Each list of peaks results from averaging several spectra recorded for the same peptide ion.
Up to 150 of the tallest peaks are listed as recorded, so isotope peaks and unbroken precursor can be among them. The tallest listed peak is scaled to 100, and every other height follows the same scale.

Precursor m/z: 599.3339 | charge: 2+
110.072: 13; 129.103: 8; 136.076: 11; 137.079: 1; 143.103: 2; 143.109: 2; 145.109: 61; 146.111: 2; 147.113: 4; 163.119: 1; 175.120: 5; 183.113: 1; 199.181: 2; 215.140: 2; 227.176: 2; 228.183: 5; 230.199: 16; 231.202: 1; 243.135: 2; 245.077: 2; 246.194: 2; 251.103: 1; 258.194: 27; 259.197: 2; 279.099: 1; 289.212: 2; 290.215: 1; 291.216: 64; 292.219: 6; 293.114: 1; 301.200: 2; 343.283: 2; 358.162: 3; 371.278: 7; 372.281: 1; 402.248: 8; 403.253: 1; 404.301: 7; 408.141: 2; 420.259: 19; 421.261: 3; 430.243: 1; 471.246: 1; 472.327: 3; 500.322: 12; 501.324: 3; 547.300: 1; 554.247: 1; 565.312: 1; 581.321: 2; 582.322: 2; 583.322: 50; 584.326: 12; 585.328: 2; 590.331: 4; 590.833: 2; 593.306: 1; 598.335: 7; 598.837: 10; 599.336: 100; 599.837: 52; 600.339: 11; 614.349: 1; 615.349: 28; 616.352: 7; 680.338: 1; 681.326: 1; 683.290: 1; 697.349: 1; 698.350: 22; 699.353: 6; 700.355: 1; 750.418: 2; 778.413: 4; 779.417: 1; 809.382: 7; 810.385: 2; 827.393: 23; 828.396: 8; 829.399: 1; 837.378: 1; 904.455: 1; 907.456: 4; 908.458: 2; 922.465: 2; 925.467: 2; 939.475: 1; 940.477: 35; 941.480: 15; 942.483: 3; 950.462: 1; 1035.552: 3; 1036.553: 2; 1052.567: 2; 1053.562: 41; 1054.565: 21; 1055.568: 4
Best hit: (+144.10)-LLEDYEK(+144.10)
P(correct): 0.99
Mods: an iTRAQ 4-plex tag on the N-terminus and an iTRAQ 4-plex tag on K7
Molecular formula: C49[13C]6H88N10[15N]2O17
Explained intensity: 80%
Bonds covered: 6 of 6
Ions assigned:
136.076  imm Y
137.079  imm Y iso1
145.109  tag ion
146.111  tag ion iso1
215.140  internal LE-CO
230.199  a1
231.202  a1 iso1
243.135  internal LE
245.077  internal ED
251.103  internal DY-CO
258.194  b1
259.197  b1 iso1
279.099  internal DY
291.216  y1
292.219  y1 iso1
293.114  internal YE
343.283  a2
358.162  internal LED
371.278  b2
372.281  b2 iso1
402.248  y2-H2O
403.253  y2-H2O iso1
408.141  internal EDY
420.259  y2
421.261  y2 iso1
472.327  a3
500.322  b3
501.324  b3 iso1
565.312  y3-H2O
583.322  y3
584.326  y3 iso1
585.328  y3 iso2
590.331  prec-H2O^2
590.833  prec-H2O^2 iso1
599.336  prec^2
599.837  prec^2 iso1
600.339  prec^2 iso2
615.349  b4
616.352  b4 iso1
680.338  y4-H2O
681.326  y4-NH3
698.350  y4
699.353  y4 iso1
700.355  y4 iso2
750.418  a5
778.413  b5
779.417  b5 iso1
809.382  y5-H2O
810.385  y5-H2O iso1
827.393  y5
828.396  y5 iso1
829.399  y5 iso2
907.456  b6
908.458  b6 iso1
922.465  y6-H2O
940.477  y6
941.480  y6 iso1
942.483  y6 iso2

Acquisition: The sample is from Plasmodium falciparum. MS2 fragmentation method: HCD.